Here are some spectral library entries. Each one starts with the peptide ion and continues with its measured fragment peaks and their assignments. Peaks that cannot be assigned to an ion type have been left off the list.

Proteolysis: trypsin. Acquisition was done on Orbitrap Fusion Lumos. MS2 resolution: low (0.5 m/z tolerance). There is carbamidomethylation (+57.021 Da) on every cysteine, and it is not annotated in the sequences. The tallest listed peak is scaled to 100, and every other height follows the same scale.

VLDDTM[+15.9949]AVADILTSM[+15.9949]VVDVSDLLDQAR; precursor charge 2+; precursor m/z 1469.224
175.23 32 y1
246.19 28 y2
374.17 89 y3
375.22 19 y3+i
489.24 72 y4
544.26 20 b5
602.25 48 y5
663.25 24 a6
691.30 29 b6
715.37 58 y6
744.30 36 b7-H2O
762.27 90 b7
763.30 36 b7+i
830.35 33 y7
833.40 39 a8 or y15(2+)
843.43 33 b8-H2O
861.36 55 b8
862.30 28 b8+i
917.42 100 y8
918.42 49 y8+i
932.39 24 b9
1016.51 44 y9
1017.60 34 y9+i
1047.54 26 b10
1131.54 69 y10
1132.47 40 y10+i
1160.53 21 b11
1230.60 28 y11
1231.71 19 y11+i
Probability: 99%